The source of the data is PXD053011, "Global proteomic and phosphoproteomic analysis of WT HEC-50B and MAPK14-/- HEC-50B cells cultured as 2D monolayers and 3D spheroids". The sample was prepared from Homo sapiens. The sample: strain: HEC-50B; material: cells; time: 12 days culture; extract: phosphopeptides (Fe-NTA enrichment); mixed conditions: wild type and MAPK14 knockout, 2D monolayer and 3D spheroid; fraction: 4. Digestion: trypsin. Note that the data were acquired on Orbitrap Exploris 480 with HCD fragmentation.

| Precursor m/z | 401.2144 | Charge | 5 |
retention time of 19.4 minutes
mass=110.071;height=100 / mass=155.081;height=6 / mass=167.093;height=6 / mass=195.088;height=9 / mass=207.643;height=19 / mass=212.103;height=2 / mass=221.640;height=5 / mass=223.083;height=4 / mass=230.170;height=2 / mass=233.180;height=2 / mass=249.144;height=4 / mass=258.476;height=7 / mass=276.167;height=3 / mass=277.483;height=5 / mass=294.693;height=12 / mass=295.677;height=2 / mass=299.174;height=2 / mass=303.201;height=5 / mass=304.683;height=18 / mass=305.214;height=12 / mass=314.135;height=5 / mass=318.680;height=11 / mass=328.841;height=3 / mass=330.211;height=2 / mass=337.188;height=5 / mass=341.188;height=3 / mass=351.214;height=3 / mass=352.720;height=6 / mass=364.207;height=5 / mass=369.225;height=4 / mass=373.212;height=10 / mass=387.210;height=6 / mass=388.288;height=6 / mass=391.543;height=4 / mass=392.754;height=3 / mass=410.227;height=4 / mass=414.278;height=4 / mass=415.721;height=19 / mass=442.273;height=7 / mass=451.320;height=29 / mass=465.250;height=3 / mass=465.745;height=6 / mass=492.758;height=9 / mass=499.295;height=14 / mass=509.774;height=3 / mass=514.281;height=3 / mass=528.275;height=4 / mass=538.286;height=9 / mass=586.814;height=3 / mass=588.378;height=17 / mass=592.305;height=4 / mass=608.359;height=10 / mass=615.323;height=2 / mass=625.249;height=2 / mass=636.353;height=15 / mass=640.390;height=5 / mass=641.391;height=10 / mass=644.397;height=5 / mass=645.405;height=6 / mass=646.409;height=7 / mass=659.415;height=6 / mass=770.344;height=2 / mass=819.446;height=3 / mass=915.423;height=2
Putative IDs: {"[TMTpro]-HGHHGPGAQC[Carbamidomethyl]AHK[TMTpro]": "99%"}
Modifications: a TMTpro tag on the N-terminus, carbamidomethylation on C10 and a TMTpro tag on K13; Theoretical neutral mass: 2001.0361 Da; Precursor error: -0.2 ppm; Matched intensity: 70%; Bond coverage: 12 of 12; Protein: Dolichyl-diphosphooligosaccharide--protein glycosyltransferase subunit STT3B (STT3B, Q8TCJ2); Protein positions: 31-43; Organism: Homo sapiens; Order taken from the database: none
Fragment matches: y1 451.320 | y2 588.378 | y2++ 294.693 | y3 659.415 | y3++ 330.211 | y4 819.446 | y4++ 410.227 | y6++ 509.774 | y7++ 538.286 | y8++ 586.814 | y8+++ 391.543 | y9++ 615.323 | b1 442.273 | b1++ 221.640 | b2 499.295 | b3 636.353 | b3++ 318.680 | b4++ 387.210 | b4+++ 258.476 | b5++ 415.721 | b5+++ 277.483 | b7++ 492.758 | b7+++ 328.841 | b8++ 528.275 | b9++ 592.305 | y5-NH3++ 465.745 | a1 414.278 | a3 608.359 | int(GP) 155.081 | int(GH-CO) 167.093 | int(GH) 195.088 | int(GPG) 212.103 | imm H 110.071 | whole tag 305.214